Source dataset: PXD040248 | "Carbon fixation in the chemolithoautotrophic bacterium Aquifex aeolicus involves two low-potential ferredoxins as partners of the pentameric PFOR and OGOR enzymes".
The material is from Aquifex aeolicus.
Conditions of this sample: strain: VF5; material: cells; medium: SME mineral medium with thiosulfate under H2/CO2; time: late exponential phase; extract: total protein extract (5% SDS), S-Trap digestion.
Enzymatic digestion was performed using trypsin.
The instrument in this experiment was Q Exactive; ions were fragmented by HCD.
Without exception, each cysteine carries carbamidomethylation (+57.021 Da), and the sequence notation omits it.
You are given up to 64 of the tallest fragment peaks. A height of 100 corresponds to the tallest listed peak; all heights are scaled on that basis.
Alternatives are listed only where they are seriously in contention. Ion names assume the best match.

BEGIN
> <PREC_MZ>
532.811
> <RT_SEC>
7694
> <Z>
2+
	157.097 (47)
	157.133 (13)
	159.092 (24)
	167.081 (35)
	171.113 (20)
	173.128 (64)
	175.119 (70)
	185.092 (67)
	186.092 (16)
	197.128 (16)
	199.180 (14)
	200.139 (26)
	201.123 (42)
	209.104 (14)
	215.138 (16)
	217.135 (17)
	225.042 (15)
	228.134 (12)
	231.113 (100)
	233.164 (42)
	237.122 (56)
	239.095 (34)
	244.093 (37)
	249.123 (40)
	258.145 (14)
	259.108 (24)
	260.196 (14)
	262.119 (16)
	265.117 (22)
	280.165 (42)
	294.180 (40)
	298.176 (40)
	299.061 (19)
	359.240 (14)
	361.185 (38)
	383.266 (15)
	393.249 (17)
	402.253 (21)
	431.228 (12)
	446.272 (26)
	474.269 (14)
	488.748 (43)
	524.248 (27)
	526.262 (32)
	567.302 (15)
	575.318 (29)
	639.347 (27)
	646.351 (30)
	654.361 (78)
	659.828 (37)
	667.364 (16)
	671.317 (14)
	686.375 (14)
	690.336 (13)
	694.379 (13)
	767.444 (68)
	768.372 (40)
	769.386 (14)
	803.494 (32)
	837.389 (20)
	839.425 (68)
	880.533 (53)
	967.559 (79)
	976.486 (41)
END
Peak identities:
967.56 → y9
654.36 → y6
767.44 → y7
185.09 → b2
880.53 → y8
157.10 → a2
280.17 → b3-H2O
298.18 → b3
294.18 → y2
361.19 → internal-GGFV
167.08 → b2-H2O
393.25 → y3
262.12 → internal-GGF
228.13 → internal-IGG
Assignment: PSLIGGFVFK
Estimated probability: 99%
Mods: none | Elemental formula: C53H81N11O12 | Monoisotopic mass: 1063.6066 Da | Explained intensity: 31% | Source protein: ATP synthase subunit delta (atpH, O67527) | Order taken from the database: G5-F7, F9-K10